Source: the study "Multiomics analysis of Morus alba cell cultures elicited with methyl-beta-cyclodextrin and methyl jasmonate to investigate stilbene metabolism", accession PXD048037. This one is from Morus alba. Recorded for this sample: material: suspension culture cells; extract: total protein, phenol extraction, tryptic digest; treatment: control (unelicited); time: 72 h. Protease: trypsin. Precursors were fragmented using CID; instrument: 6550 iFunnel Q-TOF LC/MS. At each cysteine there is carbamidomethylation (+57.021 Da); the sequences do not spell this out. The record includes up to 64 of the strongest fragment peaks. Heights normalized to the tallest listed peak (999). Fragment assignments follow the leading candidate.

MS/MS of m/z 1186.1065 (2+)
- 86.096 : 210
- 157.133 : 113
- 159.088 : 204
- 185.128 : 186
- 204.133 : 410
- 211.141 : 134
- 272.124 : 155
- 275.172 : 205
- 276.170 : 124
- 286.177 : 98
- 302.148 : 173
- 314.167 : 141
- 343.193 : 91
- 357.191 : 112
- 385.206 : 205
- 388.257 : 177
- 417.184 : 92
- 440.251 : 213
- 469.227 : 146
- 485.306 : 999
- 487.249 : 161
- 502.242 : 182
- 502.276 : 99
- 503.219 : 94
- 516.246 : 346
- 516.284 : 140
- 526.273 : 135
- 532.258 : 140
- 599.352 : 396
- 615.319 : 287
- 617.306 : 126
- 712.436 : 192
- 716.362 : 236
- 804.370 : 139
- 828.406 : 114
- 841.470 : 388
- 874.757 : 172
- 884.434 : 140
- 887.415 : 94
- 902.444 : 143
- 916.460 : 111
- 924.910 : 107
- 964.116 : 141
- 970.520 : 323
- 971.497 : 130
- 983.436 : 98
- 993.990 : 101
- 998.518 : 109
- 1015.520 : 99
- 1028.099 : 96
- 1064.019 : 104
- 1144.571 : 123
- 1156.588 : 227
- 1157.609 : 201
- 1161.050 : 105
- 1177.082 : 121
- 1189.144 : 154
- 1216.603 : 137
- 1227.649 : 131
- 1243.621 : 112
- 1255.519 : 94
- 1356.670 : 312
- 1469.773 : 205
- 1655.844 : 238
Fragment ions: no ion series assigned
Best hit: not identified